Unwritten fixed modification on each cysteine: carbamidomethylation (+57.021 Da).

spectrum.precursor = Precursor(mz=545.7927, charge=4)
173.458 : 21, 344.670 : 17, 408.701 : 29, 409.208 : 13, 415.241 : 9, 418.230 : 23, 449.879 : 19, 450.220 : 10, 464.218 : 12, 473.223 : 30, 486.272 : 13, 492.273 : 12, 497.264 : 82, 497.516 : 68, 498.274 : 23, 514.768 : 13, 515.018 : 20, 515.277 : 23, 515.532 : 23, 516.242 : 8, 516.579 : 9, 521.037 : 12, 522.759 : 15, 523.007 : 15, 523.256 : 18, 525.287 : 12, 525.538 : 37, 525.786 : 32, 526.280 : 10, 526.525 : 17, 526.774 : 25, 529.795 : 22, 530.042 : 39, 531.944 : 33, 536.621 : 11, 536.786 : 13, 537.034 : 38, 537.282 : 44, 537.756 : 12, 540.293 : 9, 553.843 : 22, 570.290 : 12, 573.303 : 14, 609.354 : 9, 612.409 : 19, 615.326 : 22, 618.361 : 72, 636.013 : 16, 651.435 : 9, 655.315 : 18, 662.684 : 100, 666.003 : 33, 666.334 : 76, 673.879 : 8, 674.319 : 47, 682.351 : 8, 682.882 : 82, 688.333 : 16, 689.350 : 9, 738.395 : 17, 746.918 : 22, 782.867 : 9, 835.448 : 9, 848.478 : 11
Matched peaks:
344.67	b6^2
408.70	b7^2
464.22	b8-H2O^2
473.22	b8^2
486.27	b4
498.27	y12^3
529.80	precursor-CH4SO^4
530.04	precursor-CH4SO^4+i
536.62	y13^3
553.84	y9^2
573.30	b5
609.35	y10-H2O^2
618.36	y10^2
651.44	y5
673.88	y11-H2O^2
682.88	y11^2
688.33	b6
738.40	y12-NH3^2
746.92	y12^2
Suggested sequence: M(ox)KPISDQEENELVILHLR (0.90)
Calculated mass: 2179.1307 Da; Mass error: +5.0 ppm; Bonds covered: 7 of 17; Organism: Mus musculus; Observed mass: 2179.142 Da

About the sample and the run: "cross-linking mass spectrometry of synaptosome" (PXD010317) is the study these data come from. Biological source: Mus musculus. Experimental condition: run type: fraction series; strain: C57BL/6; material: cerebellum; extract: synaptosome fraction; treatment: DSSO cross-linking; fraction: SCX fraction 19. The protease here was trypsin. Mass spectrometer: LTQ Orbitrap Elite. Fragmentation method: CID.